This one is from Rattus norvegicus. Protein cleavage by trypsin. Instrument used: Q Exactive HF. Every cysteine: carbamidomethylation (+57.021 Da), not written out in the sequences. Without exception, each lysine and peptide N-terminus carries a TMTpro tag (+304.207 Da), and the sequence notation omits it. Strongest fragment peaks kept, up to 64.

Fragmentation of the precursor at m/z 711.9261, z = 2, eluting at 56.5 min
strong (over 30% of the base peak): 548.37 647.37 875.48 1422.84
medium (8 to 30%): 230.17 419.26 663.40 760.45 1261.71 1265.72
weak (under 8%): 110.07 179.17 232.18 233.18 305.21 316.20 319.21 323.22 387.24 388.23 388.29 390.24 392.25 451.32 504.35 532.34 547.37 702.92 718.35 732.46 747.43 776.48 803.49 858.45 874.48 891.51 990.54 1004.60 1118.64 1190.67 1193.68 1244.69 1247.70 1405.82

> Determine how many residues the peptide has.
Residue count: 7.

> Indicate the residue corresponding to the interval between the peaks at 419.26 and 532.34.
The separation is 113.08, consistent with leucine or isoleucine (L/I) at residue mass 113.08.

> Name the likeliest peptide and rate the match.
NLDIDPK
Assignment confidence: very strong

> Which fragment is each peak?
m/z 451.32: y1 +K
m/z 548.37: y2 +P
m/z 663.40: y3 +D
m/z 776.48: y4 +I
m/z 891.51: y5 +D
m/z 1004.60: y6 +L
m/z 419.26: b1 +N
m/z 532.34: b2 +L
m/z 647.37: b3 +D
m/z 760.45: b4 +I
m/z 875.48: b5 +D
m/z 874.48: y5-NH3
m/z 858.45: b5-NH3
m/z 504.35: a2
m/z 732.46: a4
m/z 702.92: precursor-H2O++
m/z 1422.84: precursor
m/z 305.21: tag ion

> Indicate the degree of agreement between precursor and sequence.
The calculated m/z comes out at 711.9260, for an error of +0.1 ppm.

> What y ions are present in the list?
y1, y2, y3, y4, y5 and y6.

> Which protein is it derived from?
La ribonucleoprotein 1, translational regulator (Larp1, A0A8I6GJC3), residues 1113 to 1119 (shared; other genes: 1).